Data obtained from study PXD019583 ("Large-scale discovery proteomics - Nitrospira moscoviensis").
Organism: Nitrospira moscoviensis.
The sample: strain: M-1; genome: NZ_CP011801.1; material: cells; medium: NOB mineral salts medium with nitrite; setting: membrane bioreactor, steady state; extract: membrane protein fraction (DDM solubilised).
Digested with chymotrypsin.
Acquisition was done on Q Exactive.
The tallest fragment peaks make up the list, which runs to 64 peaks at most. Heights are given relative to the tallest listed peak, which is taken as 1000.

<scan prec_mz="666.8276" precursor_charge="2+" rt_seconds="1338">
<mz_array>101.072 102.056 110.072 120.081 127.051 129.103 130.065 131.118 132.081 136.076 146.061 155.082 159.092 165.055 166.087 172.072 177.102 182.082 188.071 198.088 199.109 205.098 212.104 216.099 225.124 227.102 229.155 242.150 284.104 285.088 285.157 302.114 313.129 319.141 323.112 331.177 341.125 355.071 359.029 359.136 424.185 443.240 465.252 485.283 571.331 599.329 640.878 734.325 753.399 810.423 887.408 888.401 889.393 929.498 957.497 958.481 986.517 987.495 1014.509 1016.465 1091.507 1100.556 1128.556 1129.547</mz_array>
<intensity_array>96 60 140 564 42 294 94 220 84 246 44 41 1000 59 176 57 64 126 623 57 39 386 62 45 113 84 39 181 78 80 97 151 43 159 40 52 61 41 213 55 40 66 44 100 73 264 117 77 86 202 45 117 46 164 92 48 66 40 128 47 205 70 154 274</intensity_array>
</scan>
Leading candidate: IQSRNPGGFGNW - 99%
Modifications: none; Molecular formula: C59H85N19O17; Calculated monoisotopic mass: 1331.6371 Da; Error: +2.7 ppm; Intensity explained: 54%; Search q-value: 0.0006; Protein match: TIGR00266 family protein (NITMOv2_4561, A0A0K2GJ25); Taxon: Nitrospira moscoviensis; Precursor neutral mass: 1331.641 Da; Stretches of unproven order: I1-Q2, S3-R4, P6-G7
Labelled peaks: 159.092: W immonium, 120.081: F immonium, 205.098: y1, 599.329: b5, 1091.507: y10, 810.423: b8, 242.150: b2, 929.498: a9, 319.141: y2, 1128.556: b11, 302.114: y2-NH3, 1014.509: b10, 225.124: b2-NH3, 485.283: b4, 101.072: Q immonium, 957.497: b9, 753.399: b7, 734.325: y7, 571.331: a5, 1100.556: a11, 986.517: a10, 212.104: internal NP, 198.088: internal QS-H2O, 172.072: internal GN, 359.136: y3-NH3, 216.099: internal QS, 155.082: internal PG